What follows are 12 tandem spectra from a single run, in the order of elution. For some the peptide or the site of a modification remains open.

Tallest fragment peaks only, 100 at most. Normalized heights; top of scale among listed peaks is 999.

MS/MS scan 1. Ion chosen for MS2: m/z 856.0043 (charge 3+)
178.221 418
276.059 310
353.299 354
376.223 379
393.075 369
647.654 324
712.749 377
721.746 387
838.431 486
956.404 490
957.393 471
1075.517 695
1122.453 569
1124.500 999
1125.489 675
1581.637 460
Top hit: AVC[+57.0215]C[+57.0215]EDHIHC[+57.0215]C[+57.0215]PAGFTC[+57.0215]DTQK
P(correct): 90%
Error: -2.1 ppm | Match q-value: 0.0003 | From protein: Progranulin (GRN, P28799) | Taxon: Homo sapiens | Peptide ends: one end was not made by the enzyme
Fragment assignments:
- 376.223: y3
- 712.749: b11-H2O(2+)
- 721.746: b11(2+)
- 956.404: y8
- 1122.453: b9
- 1124.500: y10
- 1581.637: y13

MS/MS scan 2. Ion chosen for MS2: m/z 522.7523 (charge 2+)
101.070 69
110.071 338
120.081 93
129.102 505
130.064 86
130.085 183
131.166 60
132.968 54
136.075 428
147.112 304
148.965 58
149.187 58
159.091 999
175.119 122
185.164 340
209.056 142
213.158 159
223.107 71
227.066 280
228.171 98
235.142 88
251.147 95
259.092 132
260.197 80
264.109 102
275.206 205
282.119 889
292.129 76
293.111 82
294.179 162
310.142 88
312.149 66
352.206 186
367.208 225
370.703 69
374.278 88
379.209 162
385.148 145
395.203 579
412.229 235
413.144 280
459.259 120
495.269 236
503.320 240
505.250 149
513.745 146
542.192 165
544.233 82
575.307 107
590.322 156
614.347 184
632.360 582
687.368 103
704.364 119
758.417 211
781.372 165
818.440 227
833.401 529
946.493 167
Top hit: EN[-17.0265]WEEVKK
P(correct): 75%
Fragment assignments:
- 129.102: y1-H2O
- 130.085: y1-NH3
- 147.112: y1
- 159.091: W immonium
- 209.056: b2-H2O
- 227.066: b2
- 275.206: y2
- 374.278: y3
- 385.148: a3
- 413.144: b3
- 503.320: y4
- 513.745: p-H2O(2+)
- 542.192: b4
- 614.347: y5-H2O
- 632.360: y5
- 818.440: y6

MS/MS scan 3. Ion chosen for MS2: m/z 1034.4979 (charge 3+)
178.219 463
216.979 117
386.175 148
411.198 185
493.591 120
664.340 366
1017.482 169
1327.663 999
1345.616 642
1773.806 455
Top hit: YLYPYEC[+57.0215]EKRGLSNPNELQAAIDSNR picked at isotope +1
P(correct): 40%
Fragment assignments:
- 664.340: y12(2+)
- 1327.663: y12
- 1773.806: b14

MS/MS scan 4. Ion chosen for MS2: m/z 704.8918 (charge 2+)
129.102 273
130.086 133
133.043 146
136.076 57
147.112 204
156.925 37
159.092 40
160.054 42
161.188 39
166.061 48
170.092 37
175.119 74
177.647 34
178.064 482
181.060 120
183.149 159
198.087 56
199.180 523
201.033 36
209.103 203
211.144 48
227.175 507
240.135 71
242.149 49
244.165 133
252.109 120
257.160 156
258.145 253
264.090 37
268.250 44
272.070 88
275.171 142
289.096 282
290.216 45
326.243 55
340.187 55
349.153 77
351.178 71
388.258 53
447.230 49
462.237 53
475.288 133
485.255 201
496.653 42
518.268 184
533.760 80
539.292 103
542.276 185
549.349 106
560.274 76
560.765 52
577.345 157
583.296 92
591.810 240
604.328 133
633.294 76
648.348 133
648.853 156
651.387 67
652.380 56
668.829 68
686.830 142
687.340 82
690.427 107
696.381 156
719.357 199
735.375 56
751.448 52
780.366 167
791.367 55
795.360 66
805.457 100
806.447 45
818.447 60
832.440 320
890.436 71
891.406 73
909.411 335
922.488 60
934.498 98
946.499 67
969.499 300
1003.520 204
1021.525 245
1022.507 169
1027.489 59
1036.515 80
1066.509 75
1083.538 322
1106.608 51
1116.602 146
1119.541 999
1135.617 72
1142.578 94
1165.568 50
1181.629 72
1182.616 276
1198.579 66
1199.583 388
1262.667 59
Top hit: ILVNHLDESLQK
P(correct): 99%
Error: -2.2 ppm | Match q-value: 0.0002 | From protein: Lecithin retinol acyltransferase (LRAT, O95237) | Taxon: Homo sapiens | Peptide ends: one end was not made by the enzyme
Fragment assignments:
- 129.102: y1-H2O
- 130.086: y1-NH3
- 147.112: y1
- 199.180: a2
- 227.175: b2
- 242.149: int. LQ
- 252.109: int. NH
- 257.160: y2-H2O
- 258.145: y2-NH3
- 275.171: y2
- 326.243: b3
- 351.178: y6-H2O(2+)
- 388.258: y3
- 475.288: y4
- 485.255: y8(2+)
- 533.760: y9-NH3(2+)
- 542.276: y9(2+)
- 549.349: a5
- 577.345: b5
- 583.296: y10-NH3(2+)
- 591.810: y10(2+)
- 604.328: y5
- 648.348: y11(2+)
- 648.853: y11(2+) 13C
- 690.427: b6
- 696.381: p-NH3(2+)
- 719.357: y6
- 805.457: b7
- 832.440: y7
- 934.498: b8
- 969.499: y8
- 1003.520: b9-H2O
- 1021.525: b9
- 1066.509: y9-NH3
- 1083.538: y9
- 1116.602: b10-H2O
- 1165.568: y10-NH3
- 1182.616: y10
- 1262.667: b11

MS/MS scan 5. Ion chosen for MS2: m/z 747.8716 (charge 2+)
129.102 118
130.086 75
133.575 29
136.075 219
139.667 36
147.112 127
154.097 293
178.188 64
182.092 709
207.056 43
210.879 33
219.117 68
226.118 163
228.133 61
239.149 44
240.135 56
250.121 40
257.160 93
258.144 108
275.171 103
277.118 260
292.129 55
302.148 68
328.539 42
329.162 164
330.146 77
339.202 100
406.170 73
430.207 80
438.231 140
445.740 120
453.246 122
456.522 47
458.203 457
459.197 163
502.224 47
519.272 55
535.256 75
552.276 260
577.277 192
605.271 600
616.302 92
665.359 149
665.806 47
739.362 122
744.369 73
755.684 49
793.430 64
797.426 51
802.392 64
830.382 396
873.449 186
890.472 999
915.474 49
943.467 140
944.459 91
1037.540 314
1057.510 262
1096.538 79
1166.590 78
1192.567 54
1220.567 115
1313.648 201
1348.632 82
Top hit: not identified

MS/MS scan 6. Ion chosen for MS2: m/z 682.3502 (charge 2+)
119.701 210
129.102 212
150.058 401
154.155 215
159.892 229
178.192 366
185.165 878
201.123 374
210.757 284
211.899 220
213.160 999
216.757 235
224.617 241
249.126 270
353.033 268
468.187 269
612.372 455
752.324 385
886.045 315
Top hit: VIVTGAAPMSTSVM
P(correct): 90%
Error: -2.1 ppm | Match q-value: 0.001 | From protein: Long-chain-fatty-acid--CoA ligase 5 (ACSL5, Q9ULC5) | Taxon: Homo sapiens | Peptide ends: one end was not made by the enzyme
Fragment assignments:
- 150.058: y1
- 185.165: a2
- 201.123: int. VT
- 213.160: b2
- 249.126: y2
- 612.372: b7
- 752.324: y7

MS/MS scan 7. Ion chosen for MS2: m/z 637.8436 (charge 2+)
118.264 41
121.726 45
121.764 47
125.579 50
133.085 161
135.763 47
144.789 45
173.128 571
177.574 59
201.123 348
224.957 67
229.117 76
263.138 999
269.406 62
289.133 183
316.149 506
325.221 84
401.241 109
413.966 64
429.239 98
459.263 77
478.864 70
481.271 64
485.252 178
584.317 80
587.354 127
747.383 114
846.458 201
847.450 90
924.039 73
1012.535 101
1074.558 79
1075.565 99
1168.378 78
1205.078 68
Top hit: SLDIVC[+57.0215]KPVPF
P(correct): 99%
Error: -1.1 ppm | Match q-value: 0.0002 | From protein: Large ribosomal subunit protein uL15m (MRPL15, Q9P015) | Taxon: Homo sapiens | Peptide ends: one end was not made by the enzyme
Fragment assignments:
- 173.128: a2
- 201.123: b2
- 229.117: int. LD
- 263.138: y2
- 289.133: int. C[+57.0215]K
- 316.149: b3
- 325.221: int. KPV
- 401.241: a4
- 429.239: b4
- 459.263: y4
- 485.252: int. VC[+57.0215]KP
- 587.354: y5
- 747.383: y6
- 846.458: y7
- 1012.535: b9
- 1074.558: y9
- 1075.565: y9 13C

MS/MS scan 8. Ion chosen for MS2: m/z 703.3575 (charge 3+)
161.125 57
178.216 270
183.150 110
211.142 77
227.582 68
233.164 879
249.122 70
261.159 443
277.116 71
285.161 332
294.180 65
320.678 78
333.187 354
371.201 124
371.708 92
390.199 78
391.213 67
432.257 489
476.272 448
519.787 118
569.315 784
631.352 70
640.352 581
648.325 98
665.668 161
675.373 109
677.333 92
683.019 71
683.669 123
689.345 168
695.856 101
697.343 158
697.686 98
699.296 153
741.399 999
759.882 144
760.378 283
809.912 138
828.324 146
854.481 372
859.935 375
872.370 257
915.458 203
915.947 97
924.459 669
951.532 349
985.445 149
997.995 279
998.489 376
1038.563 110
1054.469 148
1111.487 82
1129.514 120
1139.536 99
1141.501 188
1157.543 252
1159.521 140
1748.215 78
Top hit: LFETVEELSSPLTAHVTGR and a sodium ion in place of a proton (+21.982 Da), position not fixed by the fragments
P(correct): 90%
From protein: Retinoid isomerohydrolase (RPE65, Q16518) | Taxon: Homo sapiens
Fragment assignments:
- 183.150: int. PL-CO
- 211.142: int. PL
- 233.164: a2
- 249.122: int. FE-CO
- 261.159: b2
- 277.116: int. FE
- 285.161: y5(2+)
- 320.678: y6(2+)
- 333.187: y3
- 371.201: y7(2+)
- 390.199: b3
- 432.257: y4
- 476.272: y9(2+)
- 519.787: y10(2+)
- 569.315: y5
- 640.352: y6
- 697.686: p-NH3(3+)
- 741.399: y7
- 759.882: y14(2+)
- 854.481: y8
- 859.935: y16(2+)
- 915.458: y17-H2O(2+)
- 915.947: y17-NH3(2+)
- 924.459: y17(2+)
- 951.532: y9
- 997.995: y18(2+)
- 998.489: y18(2+) 13C
- 1038.563: y10
- 1139.536: b10-H2O
- 1157.543: b10

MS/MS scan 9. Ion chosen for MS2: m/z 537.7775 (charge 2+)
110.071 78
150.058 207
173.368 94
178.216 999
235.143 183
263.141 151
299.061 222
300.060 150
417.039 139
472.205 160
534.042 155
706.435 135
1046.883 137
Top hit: VDQEIINIM
P(correct): 85%
Error: -2.1 ppm | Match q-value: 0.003 | From protein: NADH dehydrogenase [ubiquinone] 1 beta subcomplex subunit 10 (NDUFB10, O96000) | Taxon: Homo sapiens | Peptide ends: one end was not made by the enzyme
Fragment assignments:
- 150.058: y1
- 263.141: y2
- 472.205: b4

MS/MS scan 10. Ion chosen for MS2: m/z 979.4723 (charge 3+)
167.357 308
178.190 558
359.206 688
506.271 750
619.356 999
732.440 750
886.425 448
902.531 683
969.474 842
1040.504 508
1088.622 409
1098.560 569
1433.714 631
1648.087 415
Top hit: FAHTNVESLVNEYDDNGEGIILFRPS
P(correct): 90%
Error: -1.3 ppm | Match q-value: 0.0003 | From protein: Protein disulfide-isomerase A3 (PDIA3, P30101) | Taxon: Homo sapiens | Peptide ends: one end was not made by the enzyme
Fragment assignments:
- 359.206: y3
- 506.271: y4
- 619.356: y5
- 732.440: y6
- 902.531: y8
- 969.474: y17(2+)
- 1088.622: y10
- 1098.560: b10

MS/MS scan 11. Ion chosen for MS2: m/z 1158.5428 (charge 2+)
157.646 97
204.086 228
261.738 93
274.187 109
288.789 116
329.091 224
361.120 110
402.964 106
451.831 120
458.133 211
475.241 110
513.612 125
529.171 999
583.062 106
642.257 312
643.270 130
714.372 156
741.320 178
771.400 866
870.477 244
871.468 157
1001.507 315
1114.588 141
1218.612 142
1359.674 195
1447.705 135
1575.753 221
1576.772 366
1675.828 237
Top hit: [-18.0106]-EGC[+57.0215]EAIVDTGTSLMVGPVDEVR
P(correct): 75%
Fragment assignments:
- 274.187: y2
- 329.091: b3
- 458.133: b4
- 529.171: b5
- 642.257: b6
- 714.372: y6
- 741.320: b7
- 771.400: y7
- 870.477: y8
- 1001.507: y9
- 1114.588: y10
- 1359.674: y13
- 1575.753: y15

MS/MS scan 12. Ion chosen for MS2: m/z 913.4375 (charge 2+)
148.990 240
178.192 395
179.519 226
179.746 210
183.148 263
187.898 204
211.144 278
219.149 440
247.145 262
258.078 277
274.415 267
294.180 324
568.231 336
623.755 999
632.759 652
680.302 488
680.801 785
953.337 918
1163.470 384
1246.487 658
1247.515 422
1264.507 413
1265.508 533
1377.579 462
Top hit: SSEC[+57.0215]MKDDPITLFVAL
P(correct): 70%
Fragment assignments:
- 183.148: int. PI-CO
- 211.144: int. PI
- 219.149: int. FV-CO
- 247.145: int. FV
- 623.755: b11-H2O(2+)
- 632.759: b11(2+)
- 680.302: b12-H2O(2+)
- 680.801: b12-NH3(2+)
- 953.337: b8
- 1163.470: b10
- 1246.487: b11-H2O
- 1247.515: b11-NH3
- 1264.507: b11
- 1265.508: b11 13C
- 1377.579: b12

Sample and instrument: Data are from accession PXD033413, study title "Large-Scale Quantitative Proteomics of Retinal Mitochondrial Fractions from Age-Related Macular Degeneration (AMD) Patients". Taxonomy: Homo sapiens. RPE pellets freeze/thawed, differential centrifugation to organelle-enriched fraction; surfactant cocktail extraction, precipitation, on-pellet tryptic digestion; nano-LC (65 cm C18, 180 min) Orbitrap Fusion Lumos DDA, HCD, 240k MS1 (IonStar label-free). Sample details: material: retinal pigment epithelium, organelle-enriched fraction; clinical group: early AMD (Minnesota Grading System stage 2). Enzyme used for proteolysis: trypsin. The mass spectrometer used for acquisition was Orbitrap Fusion Lumos.